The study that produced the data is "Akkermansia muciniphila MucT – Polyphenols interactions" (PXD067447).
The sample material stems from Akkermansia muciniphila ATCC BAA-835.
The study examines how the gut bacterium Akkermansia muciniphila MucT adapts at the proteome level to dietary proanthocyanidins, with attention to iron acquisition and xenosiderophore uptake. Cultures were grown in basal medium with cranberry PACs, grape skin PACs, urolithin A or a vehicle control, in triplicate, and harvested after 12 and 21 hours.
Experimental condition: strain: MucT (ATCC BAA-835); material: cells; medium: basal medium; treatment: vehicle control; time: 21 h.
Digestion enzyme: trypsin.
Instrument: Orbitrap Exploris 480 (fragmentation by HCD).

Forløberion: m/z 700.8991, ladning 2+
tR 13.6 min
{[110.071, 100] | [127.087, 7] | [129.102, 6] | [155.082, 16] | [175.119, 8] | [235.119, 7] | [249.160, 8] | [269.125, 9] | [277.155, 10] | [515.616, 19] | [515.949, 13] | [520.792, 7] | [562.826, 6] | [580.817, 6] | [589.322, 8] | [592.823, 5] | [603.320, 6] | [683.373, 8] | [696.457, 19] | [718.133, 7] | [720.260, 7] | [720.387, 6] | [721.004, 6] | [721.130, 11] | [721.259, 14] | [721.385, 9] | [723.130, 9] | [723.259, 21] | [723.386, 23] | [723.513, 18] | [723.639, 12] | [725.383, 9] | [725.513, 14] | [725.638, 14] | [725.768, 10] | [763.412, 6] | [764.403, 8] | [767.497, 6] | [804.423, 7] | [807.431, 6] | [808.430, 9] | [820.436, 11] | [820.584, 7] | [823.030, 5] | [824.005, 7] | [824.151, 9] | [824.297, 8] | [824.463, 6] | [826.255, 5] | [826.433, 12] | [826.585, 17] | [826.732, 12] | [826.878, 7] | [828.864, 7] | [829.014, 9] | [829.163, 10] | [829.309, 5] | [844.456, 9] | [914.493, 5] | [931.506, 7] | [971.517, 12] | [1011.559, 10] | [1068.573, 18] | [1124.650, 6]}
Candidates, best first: {"YLIDEAPPAKRK": "90%"}
Mods: none | Elemental formula: C64H105N17O18 | Share of listed intensity explained: 10% | Source protein: Uncharacterized protein (Amuc_0126, B2ULS6) | Location: 515-526 | Taxon: Akkermansia muciniphila | Measured neutral mass: 1399.784 Da | Residues the ladder does not order: Y1-L2, D4-E5, P7-K12
Assigned peaks: 129.102: y1-H2O | 249.160: a2 | 277.155: b2 | 562.826: y10++ | 696.457: y6 | 767.497: y7 | 1011.559: y9 | 1124.650: y10